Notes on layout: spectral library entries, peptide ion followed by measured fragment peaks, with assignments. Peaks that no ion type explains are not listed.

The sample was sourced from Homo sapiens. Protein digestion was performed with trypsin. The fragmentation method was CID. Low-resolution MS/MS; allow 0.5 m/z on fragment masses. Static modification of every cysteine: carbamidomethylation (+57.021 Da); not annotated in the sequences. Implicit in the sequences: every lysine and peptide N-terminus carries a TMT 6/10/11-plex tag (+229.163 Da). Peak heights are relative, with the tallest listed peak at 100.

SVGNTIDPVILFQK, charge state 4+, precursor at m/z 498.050
(252.70, 7%) [y(2)^2], (326.46, 27%) [y(3)^2], (376.52, 45%) [y(1)], (489.08, 20%) [y(6)^2], (504.35, 23%) [y(2)]
(537.69, 19%) [y(7)^2], (548.04, 9%) [b(9)-H2O^2], (595.06, 100%) [y(8)^2], (604.59, 38%) [b(10)-H2O^2], (613.57, 7%) [b(10)^2]
(651.66, 29%) [y(9)^2 or y(3)], (661.13, 59%) [b(11)-H2O^2], (670.00, 13%) [b(11)^2]
Reliability: 0.99

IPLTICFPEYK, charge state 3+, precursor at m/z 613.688
(343.26, 2%) [b(1)], (375.27, 6%) [b(5)-H2O^2], (376.29, 19%) [y(1)], (377.27, 2%) [y(1) 13C], (383.44, 100%) [y(4)^2]
(456.88, 35%) [y(5)^2], (464.46, 19%) [b(6)^2], (536.80, 9%) [y(6)^2], (537.91, 23%) [b(7)^2], (539.38, 23%) [y(2)]
(540.46, 3%) [y(2) 13C], (593.57, 2%) [y(7)^2], (636.34, 2%) [b(4)-H2O], (654.35, 5%) [b(4)], (668.32, 8%) [y(3)]
(732.70, 15%) [b(10)^2], (765.44, 64%) [y(4)], (766.42, 17%) [y(4) 13C], (912.42, 6%) [y(5)], (913.58, 3%) [y(5) 13C]
(927.52, 18%) [b(6)], (928.69, 6%) [b(6) 13C], (1074.66, 31%) [b(7)], (1075.70, 13%) [b(7) 13C]
Reliability: 0.99

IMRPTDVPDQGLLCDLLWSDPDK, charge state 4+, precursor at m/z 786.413
(294.77, 8%) [y(3)^2], (376.23, 12%) [y(1)], (472.54, 13%) [b(6)^2], (488.91, 13%) [y(6)^2], (491.31, 5%) [y(2)]
(522.05, 43%) [b(7)^2], (588.31, 100%) [y(3)], (589.26, 29%) [y(3) 13C], (627.93, 6%) [b(9)^2], (691.74, 4%) [b(10)^2]
(703.38, 31%) [y(4)], (704.42, 9%) [y(4) 13C], (833.33, 17%) [b(13)^2], (852.88, 12%) [y(12)^2], (913.84, 11%) [b(14)^2]
(971.03, 20%) [b(15)^2], (976.49, 14%) [y(6)], (977.53, 8%) [y(6) 13C], (1027.73, 32%) [b(16)^2], (1278.58, 14%) [b(20)^2]
Reliability: 0.99